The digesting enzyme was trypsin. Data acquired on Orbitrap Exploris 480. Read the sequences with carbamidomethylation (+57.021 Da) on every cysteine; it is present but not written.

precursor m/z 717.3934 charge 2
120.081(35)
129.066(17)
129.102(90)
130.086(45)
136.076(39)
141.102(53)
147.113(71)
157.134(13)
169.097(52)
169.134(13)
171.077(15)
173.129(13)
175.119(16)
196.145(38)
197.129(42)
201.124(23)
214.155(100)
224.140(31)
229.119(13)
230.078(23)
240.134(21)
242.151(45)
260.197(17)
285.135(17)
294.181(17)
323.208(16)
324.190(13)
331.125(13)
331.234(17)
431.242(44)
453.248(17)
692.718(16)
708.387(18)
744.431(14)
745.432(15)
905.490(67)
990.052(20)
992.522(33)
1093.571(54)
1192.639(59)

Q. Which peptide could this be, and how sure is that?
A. QIVTSPYTIHFK (high, 99%)

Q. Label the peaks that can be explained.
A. 120.081 is immonium F, 129.102 is y1-H2O, 130.086 is y1-NH3, 136.076 is immonium Y, 147.113 is y1, 173.129 is internal-VT-CO, 201.124 is internal-VT, 214.155 is a2, 224.140 is b2-H2O, 242.151 is b2, 285.135 is internal-HF, 294.181 is y2, 323.208 is b3-H2O, 324.190 is b3-NH3, 431.242 is y3, 453.248 is y7++, 708.387 is precursor-H2O++, 905.490 is y7, 992.522 is y8, 1093.571 is y9, 1192.639 is y10

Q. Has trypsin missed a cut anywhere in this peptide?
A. Zero.